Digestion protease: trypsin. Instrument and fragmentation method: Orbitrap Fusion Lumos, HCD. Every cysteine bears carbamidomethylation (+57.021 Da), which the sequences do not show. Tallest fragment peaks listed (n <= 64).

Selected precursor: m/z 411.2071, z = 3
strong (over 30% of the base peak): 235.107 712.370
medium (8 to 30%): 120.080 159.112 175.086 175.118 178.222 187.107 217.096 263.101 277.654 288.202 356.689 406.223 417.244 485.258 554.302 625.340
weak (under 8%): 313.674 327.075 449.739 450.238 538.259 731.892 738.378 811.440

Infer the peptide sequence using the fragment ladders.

The neutral mass is 1230.599 Da for the 3+ precursor at m/z 411.2071.

Take water plus a proton (19.018) as the start and read the y series from the C-terminus:
y1 175.118: +156.100 = R
y2 288.202: +113.084 = L/I
y3 417.244: +129.042 = E
y4 554.302: +137.058 = H
y5 625.340: +71.038 = A
y6 712.370: +87.030 = S
y7 811.440: +99.070 = V
Mass difference, last y ion to MH+: 420.17 = a gap that this step does not resolve

Together the steps give (420.17 Da)VSAHELR, with each open stretch written as its mass. L stands for leucine or isoleucine, which have the same mass.

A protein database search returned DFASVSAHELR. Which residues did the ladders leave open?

DFAS accounts for the 420.17 gap (calc. 420.164).
Calculated mass 1230.599 Da; observed 1230.599 Da.

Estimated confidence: very high
Assigned peaks: 120.080 (F immonium); 159.112 (int SV-CO); 175.118 (y1+); 187.107 (int SV); 235.107 (a2+); 263.101 (b2+); 277.654 (y4++); 288.202 (y2+); 356.689 (y6++); 406.223 (y7++); 417.244 (y3+); 449.739 (y8++); 485.258 (y9++); 554.302 (y4+); 625.340 (y5+); 712.370 (y6+); 811.440 (y7+)